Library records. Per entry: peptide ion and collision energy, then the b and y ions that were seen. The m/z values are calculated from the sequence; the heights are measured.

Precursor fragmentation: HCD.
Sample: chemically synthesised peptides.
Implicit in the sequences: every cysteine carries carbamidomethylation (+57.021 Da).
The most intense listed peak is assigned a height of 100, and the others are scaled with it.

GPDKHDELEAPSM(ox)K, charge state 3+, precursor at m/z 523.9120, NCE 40
147.113 18 y1
155.081 27 b2
239.620 32 y4++
268.135 11 b5++
270.108 17 b3
275.139 3 y5++
294.148 29 y2
325.648 50 b6++
381.180 37 y3
390.170 72 b7++
398.203 12 b4
446.712 32 b8++
478.233 100 y4
511.233 23 b9++
535.262 6 b5
546.751 18 b10++
549.270 39 y5
586.766 6 y10++
595.278 2 b11++
650.289 19 b6
678.313 17 y6
708.327 2 y12++
779.332 33 b7
791.397 5 y7
892.416 11 b8
920.439 4 y8
1021.458 5 b9
1035.466 3 y9
1092.496 7 b10

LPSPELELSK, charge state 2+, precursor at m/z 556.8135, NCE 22
147.113 3 y1
211.144 16 b2
234.145 2 y2
298.176 14 b3
347.229 2 y3
408.229 5 y7++
451.745 24 y8++
476.271 1 y4
500.271 100 y9++
524.271 1 b5
589.356 1 y5
637.356 1 b6
718.398 1 y6
766.398 2 b7
815.451 24 y7
879.482 1 b8
902.483 28 y8
966.514 1 b9
999.536 8 y9

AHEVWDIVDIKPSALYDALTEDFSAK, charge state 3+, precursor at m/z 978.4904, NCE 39
147.113 18 y1
209.103 88 b2
218.150 8 y2
305.182 16 y3
312.150 3 b5++
338.146 100 b3
437.214 33 b4
452.250 18 y4
567.277 9 y5
623.294 8 b5
630.293 6 y11++
696.320 9 y6
738.321 26 b6
797.368 14 y7
851.405 18 b7
910.452 8 y8
950.473 6 b8
981.489 9 y9
1065.500 9 b9
1096.516 9 y10
1259.579 3 y11
1372.663 4 y12
1530.732 4 y14
1627.785 6 y15

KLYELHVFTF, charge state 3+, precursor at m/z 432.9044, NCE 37
166.086 100 y1
242.186 10 b2
267.134 9 y2
392.721 31 b6++
534.292 3 b4
647.376 25 b5
784.435 25 b6

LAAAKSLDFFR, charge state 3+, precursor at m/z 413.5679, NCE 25
175.119 3 y1
185.128 19 b2
235.132 1 y3++
256.166 1 b3
292.645 1 y4++
322.187 4 y2
327.203 1 b4
349.187 1 y5++
456.751 23 y7++
469.256 13 y3
492.269 17 y8++
527.788 84 y9++
542.330 1 b6
563.306 100 y10++
584.283 12 y4
697.367 11 y5
770.441 1 b8
784.399 40 y6
912.494 5 y7
983.531 2 y8

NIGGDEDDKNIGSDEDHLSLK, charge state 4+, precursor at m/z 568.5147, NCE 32
147.113 46 y1
228.134 69 b2
260.197 13 y2
285.156 3 b3
299.190 18 y5++
347.229 36 y3
356.703 14 y6++
421.224 13 y7++
460.313 22 y4
478.738 19 y8++
485.919 4 y13+++
522.254 26 y9++
524.262 18 y14+++
550.765 77 y10++
562.604 5 y15+++
597.372 27 y5
605.618 12 y16+++
607.307 20 y11++
643.961 22 y17+++
662.968 22 y18+++
664.328 13 y12++
681.975 100 y19+++
712.399 23 y6
728.376 12 y13++
785.889 10 y14++
843.402 19 y15++
907.924 7 y16++
944.396 13 b9
956.468 23 y8
965.437 6 y17++
1022.459 5 y19++
1043.500 27 y9
1100.522 60 y10
1213.606 6 y11
1327.649 4 y12

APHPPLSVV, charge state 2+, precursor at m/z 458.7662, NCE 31
118.086 81 y1
169.097 2 b2
217.155 23 y2
250.634 1 b5++
304.187 1 y3
306.156 37 b3
307.176 2 b6++
350.692 5 b7++
403.209 12 b4
500.262 3 b5
613.346 33 b6
700.378 100 b7
799.446 40 b8